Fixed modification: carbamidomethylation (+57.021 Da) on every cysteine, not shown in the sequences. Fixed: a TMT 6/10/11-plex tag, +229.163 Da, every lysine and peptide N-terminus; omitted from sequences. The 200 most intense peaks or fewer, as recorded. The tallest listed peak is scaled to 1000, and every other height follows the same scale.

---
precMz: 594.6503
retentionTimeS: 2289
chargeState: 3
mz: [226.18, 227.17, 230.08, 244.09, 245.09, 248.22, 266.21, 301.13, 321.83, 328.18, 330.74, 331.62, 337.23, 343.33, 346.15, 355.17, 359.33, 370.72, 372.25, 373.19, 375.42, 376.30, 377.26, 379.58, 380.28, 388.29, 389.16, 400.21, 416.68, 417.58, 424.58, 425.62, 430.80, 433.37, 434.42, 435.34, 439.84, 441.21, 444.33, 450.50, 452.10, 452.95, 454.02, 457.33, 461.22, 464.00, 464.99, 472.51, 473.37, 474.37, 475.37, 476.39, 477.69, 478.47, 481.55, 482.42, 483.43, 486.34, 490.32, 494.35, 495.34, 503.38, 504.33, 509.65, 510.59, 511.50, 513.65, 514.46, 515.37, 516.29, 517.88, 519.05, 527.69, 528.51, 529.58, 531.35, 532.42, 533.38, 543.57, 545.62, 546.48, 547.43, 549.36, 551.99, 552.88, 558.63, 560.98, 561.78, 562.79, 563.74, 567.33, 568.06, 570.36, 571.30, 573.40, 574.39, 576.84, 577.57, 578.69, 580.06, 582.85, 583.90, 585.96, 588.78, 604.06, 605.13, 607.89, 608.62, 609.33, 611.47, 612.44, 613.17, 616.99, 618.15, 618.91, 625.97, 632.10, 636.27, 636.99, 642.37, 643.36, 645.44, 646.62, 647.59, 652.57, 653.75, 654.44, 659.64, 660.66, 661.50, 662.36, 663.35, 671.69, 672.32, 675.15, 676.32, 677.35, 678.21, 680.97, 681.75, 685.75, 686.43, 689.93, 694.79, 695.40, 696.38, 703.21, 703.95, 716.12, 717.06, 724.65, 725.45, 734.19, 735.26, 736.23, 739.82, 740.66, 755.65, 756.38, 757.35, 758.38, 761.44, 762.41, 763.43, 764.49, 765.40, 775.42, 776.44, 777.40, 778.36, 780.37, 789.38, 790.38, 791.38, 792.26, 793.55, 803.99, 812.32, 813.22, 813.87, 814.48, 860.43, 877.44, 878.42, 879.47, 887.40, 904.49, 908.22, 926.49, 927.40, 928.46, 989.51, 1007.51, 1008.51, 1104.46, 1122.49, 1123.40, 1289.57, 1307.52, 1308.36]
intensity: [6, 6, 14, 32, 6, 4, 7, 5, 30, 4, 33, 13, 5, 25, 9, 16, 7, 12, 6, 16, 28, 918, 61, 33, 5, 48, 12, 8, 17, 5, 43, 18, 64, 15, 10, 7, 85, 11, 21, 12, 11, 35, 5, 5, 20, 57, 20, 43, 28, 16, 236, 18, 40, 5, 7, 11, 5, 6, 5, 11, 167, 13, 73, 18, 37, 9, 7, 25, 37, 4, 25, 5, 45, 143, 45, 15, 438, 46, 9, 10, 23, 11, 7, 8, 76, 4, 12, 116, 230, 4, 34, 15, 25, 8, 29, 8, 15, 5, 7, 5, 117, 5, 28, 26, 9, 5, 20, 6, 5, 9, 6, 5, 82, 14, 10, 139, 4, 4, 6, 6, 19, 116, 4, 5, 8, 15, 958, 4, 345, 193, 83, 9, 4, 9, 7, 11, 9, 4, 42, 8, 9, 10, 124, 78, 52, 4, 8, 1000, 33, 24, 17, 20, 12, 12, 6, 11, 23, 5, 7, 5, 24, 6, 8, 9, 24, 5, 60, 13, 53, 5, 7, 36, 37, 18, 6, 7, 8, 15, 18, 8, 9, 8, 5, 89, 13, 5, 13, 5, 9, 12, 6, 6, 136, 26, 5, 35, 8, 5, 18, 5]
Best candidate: ITAM[Oxidation]DTEDQGVK (99%)
Modifications: oxidation on M4; Elemental formula: C69[13C]8H130N16[15N]2O27S; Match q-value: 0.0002; From protein: Ran-binding protein 3 (RANBP3, Q9H6Z4); Location: 475-486; Precursor neutral mass: 1780.929 Da; Order not shown by the fragments: A3-D5
What each peak is:
ion	m/z
y4^2	330.74
b1	343.33
y1	376.30
y1 13C	377.26
y5^2	388.29
b6^2	439.84
b2	444.33
y6^2	452.95
y2	475.37
y2 13C	476.39
b7-H2O^2	495.34
b7^2	504.33
y3-H2O	514.46
y3	532.42
y3 13C	533.38
b8^2	561.78
b9-H2O^2	616.99
b9^2	625.97
b10-H2O^2	645.44
b10^2	654.44
y4 or y10-H2O^2	660.66
b11^2	703.95
y5	775.42
y5 13C	776.44
b5	777.40
b5 13C	778.36
b6	878.42
b6 13C	879.47
b7	1007.51
b7 13C	1008.51
b8	1122.49
b8 13C	1123.40

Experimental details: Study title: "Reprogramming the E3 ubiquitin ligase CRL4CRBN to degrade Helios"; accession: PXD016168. Origin (species): Homo sapiens. Sample conditions: run type: fraction series; strain: Jurkat; material: cells; health: T-cell acute lymphoblastic leukemia cell line; time: 4 hours; tmt channels: vehicle (DMSO) x3, ALV1 1 µM, ALV2 1 µM; fraction: 5. For digestion, trypsin was used. Fragmentation by CID; spectra measured on Orbitrap Fusion Lumos. The fragment scans are low resolution (about ±0.5 m/z).